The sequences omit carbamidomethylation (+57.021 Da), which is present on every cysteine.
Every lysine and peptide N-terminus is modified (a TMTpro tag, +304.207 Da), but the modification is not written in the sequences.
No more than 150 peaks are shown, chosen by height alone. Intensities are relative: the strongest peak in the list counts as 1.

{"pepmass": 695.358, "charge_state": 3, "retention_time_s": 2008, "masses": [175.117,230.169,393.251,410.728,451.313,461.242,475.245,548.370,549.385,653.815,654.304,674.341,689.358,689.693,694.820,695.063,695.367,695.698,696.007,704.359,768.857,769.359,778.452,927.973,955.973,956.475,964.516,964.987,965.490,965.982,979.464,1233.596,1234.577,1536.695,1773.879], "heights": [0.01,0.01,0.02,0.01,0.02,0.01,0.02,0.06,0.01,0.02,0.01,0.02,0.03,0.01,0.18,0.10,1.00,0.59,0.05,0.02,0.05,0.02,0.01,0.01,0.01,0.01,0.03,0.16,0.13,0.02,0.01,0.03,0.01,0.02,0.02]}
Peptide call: ERTEEPMETEPK, probability 90%
Modified residues: only the fixed ones | Formula: C76[13C]14H148N18[15N]4O31S | Calculated mass: 2083.0753 Da | Share of listed intensity explained: 10% | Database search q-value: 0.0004 | Organism: Homo sapiens
Ions assigned: 451.313: y1; 548.370: y2; 778.452: y4; 410.728: b4^2+; 475.245: b5^2+; 653.815: b8^2+; 1536.695: b10; 768.857: b10^2+; 689.358: precursor-H2O^3+; 689.693: precursor-H2O^3+ isotope; 769.359: b10^2+ isotope

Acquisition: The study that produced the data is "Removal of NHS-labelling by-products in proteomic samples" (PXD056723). Organisms in this study: Homo sapiens and Bos taurus. Digestion of the proteins employed trypsin. Fragmentation was carried out by HCD, with Orbitrap Ascend as the instrument.